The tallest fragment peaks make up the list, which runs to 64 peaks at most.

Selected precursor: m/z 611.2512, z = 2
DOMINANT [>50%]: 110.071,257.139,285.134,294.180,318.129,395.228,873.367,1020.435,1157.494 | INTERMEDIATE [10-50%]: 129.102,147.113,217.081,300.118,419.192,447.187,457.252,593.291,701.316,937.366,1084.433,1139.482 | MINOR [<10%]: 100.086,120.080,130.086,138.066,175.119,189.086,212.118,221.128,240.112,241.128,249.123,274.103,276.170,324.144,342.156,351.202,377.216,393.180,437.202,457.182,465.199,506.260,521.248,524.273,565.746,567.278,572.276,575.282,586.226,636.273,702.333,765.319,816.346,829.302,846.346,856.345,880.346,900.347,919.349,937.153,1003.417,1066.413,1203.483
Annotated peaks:
175.119 → y1 +R
521.248 → y4 +QAM(ox)
636.273 → y5 +D
765.319 → y6 +E
880.346 → y7 +D
937.366 → y8 +G
1084.433 → y9 +F
285.134 → b2 +HF
342.156 → b3 +G
457.182 → b4 +D
586.226 → b5 +E
829.302 → b7 +DQ
900.347 → b8 +A
457.252 → y4-CH4SO
572.276 → y5-CH4SO
701.316 → y6-CH4SO
816.346 → y7-CH4SO
873.367 → y8-CH4SO
919.349 → y8-H2O
1020.435 → y9-CH4SO
324.144 → b3-H2O
257.139 → a2
110.071 → immonium H
120.080 → immonium F
Ranked matches:
#1 HFGDEDQAM(ox)R - near certain
Molecular formula: C49H72N16O19S; Theoretical neutral mass: 1220.4880 Da; Error: -0.2 ppm; Cleavages seen: 9 of 9; Observed mass: 1220.488 Da; Residues whose order the peaks leave open: none

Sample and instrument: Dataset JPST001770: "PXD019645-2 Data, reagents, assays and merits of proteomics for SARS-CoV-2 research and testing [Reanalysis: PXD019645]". For digestion, trypsin was used. The instrument in this experiment was Orbitrap Fusion Lumos.